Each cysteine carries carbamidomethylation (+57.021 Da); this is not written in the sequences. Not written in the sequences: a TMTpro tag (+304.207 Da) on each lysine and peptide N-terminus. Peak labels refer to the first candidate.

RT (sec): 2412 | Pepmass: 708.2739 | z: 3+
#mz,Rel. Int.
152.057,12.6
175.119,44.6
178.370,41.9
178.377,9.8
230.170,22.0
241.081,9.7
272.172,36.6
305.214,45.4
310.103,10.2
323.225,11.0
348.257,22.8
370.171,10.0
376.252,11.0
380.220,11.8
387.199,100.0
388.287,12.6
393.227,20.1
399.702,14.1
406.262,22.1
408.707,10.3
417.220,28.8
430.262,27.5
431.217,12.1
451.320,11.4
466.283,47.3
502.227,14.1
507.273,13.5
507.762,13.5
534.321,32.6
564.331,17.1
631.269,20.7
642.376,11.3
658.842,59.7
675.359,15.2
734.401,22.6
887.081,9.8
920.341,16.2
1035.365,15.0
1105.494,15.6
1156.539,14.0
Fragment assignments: y1 (175.119), y3 (387.199), y4 (502.227), y5 (631.269), y7 (920.341), y8 (1035.365), b1 (406.262), b2 (534.321), y3-NH3 (370.171), b7-H3PO4 (1105.494), cleaved tag (305.214)
Possible peptides:
* TQES(+79.97)EEDCEEDPDR: 0.99
Modifications: phosphorylation on S4
Monoisotopic mass: 2121.8006 Da
Mass error: -0.4 ppm
Bonds covered: 8 of 13
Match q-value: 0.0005
Source protein: Presenilin-2 (Psen2, Q61144)
Observed mass: 2121.800 Da
Stretches of unproven order: E3-E6, C8-E9, P12-D13

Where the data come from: The material is from Mus musculus. Sample details: material: pancreas tissue; extract: phosphopeptide enrichment (Fe-NTA). The digestion used trypsin. Instrument: Orbitrap Fusion Lumos, HCD.